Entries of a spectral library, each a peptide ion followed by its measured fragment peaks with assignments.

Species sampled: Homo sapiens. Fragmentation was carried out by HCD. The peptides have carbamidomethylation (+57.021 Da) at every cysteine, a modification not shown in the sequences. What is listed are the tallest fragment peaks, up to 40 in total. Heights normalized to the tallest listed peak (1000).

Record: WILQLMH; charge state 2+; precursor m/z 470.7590
110.071/354 "immonium H"
120.081/185
130.065/145
132.081/218
136.076/61
137.116/93
141.102/49
144.081/64
155.127/115
156.077/1000 "y(1)"
159.091/623 "immonium W"
170.060/555
187.086/220
197.128/136
198.128/95
199.180/412
200.143/196
227.113/130
227.154/128
227.175/198
229.117/51
242.149/368
244.093/95
255.149/405
269.106/82 "y(2)-H2O"
270.154/128
272.175/576 "a(2)"
283.144/62
287.117/309 "y(2)"
300.174/48 "b(2)"
342.140/61
355.233/297 "int ILQ"
400.200/139 "y(3)"
417.223/50
488.260/68
489.208/56
511.235/82 "y(4)-NH3"
602.290/60
603.285/86
641.344/110 "y(5)"
Conf.: 98%

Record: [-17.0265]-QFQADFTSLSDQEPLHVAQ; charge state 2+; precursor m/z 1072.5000
120.081/288 "immonium F"
136.076/214
147.076/120 "y(1)"
217.081/168
226.118/208
286.139/145
315.130/181 "int QAD"
346.124/198
376.151/112
387.166/1000 "b(3)"
447.270/116 "int PLHV"
454.239/203 "y(4)"
458.202/377 "b(4)"
487.261/171
518.310/142 "int PLHVA"
522.234/232
551.295/337
573.229/921 "b(5)"
664.376/506 "y(6)"
667.386/195
720.298/274 "b(6)"
803.337/125 "b(7)-H2O"
821.334/158
872.368/111
906.428/157
1036.510/177 "y(9)"
1052.060/140
1052.547/126
1105.563/147
1106.555/164
1123.536/398 "y(10)"
1204.632/130
1320.535/153
1323.649/235 "y(12)"
1358.633/196
1377.744/121
1404.760/185
1405.736/114
1424.703/274 "y(13)"
1681.815/177
Conf.: 99%

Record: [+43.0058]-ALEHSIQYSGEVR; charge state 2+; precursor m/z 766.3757
110.071/955 "immonium H"
120.081/135
127.086/161
129.102/107
136.075/115 "immonium Y"
147.112/105
157.133/85
167.092/102
175.118/231 "y(1)"
185.128/86
201.086/104
201.123/82 "int SI"
212.103/104
225.098/143 "int HS"
228.134/489 "b(2)"
244.165/117
267.108/180 "int EH"
274.187/258 "y(2)"
314.169/78
331.160/86
477.211/82
494.233/118 "b(4)"
538.261/80
547.280/120 "y(5)"
579.288/150 "y(10)-H2O 2+"
581.268/144 "b(5)"
588.292/319 "y(10) 2+"
710.346/214 "y(6)"
736.370/98
744.872/158
748.410/229
758.365/105
821.378/100 "y(7)-NH3"
838.405/564 "y(7)"
905.458/90
951.488/468 "y(8)"
1020.509/78 "y(9)-H2O"
1038.519/1000 "y(9)"
1175.577/344 "y(10)"
1304.614/107 "y(11)"
Conf.: 99%

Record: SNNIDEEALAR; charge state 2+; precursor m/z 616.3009
120.081/66
157.061/92
174.088/72 "a(2)"
175.119/171 "y(1)"
184.072/47 "b(2)-H2O"
185.056/102 "b(2)-NH3"
186.124/135
200.140/166
202.082/605 "b(2)"
212.067/38
214.119/73
229.093/62 "int NN"
233.165/60
246.156/119 "y(2)"
299.099/182 "b(3)-NH3"
316.125/268 "b(3)"
343.161/76 "int NID"
359.241/55 "y(3)"
367.161/186
374.120/40 "int DEE"
384.188/45
430.277/240 "y(4)"
445.157/68 "int DEEA"
547.248/57
559.320/236 "y(5)"
670.354/80 "y(6)-H2O"
676.290/64
688.363/385 "y(6)"
775.358/60
785.379/54 "y(7)-H2O"
803.390/1000 "y(7)"
813.375/65
888.447/37
916.475/280 "y(8)"
926.460/45
1013.489/75 "y(9)-NH3"
1014.505/38
1017.489/73
1030.517/222 "y(9)"
1155.532/73
Conf.: 99%

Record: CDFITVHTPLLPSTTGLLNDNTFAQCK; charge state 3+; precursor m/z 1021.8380
268.128/132
276.064/79 "b(2)"
307.142/258 "y(2)"
417.192/74 "y(3)-H2O"
418.177/78 "y(3)-NH3"
423.133/230 "b(3)"
435.203/164 "y(3)"
506.236/246 "y(4)"
535.778/125
557.295/174 "int PSTTGL"
564.313/334
653.309/196 "y(5)"
754.345/81 "y(6)"
791.348/74
853.421/143
858.519/154
862.430/78
868.397/210 "y(7)"
873.408/78 "b(7)"
883.926/236 "y(16) 2+"
916.474/75
974.433/378 "b(8)"
983.424/229 "y(8)"
1023.515/456
1069.545/152
1070.551/170
1084.025/81
1084.522/145
1097.465/794 "y(9)"
1184.579/379 "b(10)"
1193.523/128 "y(10)-NH3"
1210.550/525 "y(10)"
1280.658/80
1297.656/1000 "b(11)"
1299.647/317
1312.663/129 "y(24)-NH3 2+"
1323.643/138 "y(11)"
1380.664/260 "y(12)"
1481.723/174 "b(13)"
1766.839/147 "y(16)"
Conf.: 99%